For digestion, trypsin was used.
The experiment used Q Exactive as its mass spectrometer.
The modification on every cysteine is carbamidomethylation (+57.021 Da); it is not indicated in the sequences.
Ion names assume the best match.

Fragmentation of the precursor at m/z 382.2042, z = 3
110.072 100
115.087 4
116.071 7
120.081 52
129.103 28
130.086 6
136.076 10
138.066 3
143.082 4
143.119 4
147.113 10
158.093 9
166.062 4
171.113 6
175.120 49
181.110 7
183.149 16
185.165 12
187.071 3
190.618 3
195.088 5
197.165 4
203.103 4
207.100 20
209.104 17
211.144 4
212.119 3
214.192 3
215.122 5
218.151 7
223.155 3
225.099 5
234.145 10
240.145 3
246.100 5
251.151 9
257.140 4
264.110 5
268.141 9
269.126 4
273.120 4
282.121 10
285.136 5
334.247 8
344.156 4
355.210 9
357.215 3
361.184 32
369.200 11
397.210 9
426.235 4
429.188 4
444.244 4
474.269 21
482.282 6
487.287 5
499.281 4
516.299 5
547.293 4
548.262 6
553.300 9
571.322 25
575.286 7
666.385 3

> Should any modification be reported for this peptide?
Negative.

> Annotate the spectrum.
immonium H (110.072), immonium F (120.081), y1-H2O (129.103), y1 (147.113), b3 (282.121), y3 (355.210), y2 (218.151), y1-NH3 (130.086), b3-H2O (264.110), b4 (429.188)

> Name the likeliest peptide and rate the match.
GSHFFTLHAK
Probability correct: 90%
Another precursor seems to contribute: KIDSMPIADR [z=3] - y1 (175.120), b3 (357.215), y3 (361.184), b4 (444.244), y4 (474.269), y5 (571.322), b5 (575.286)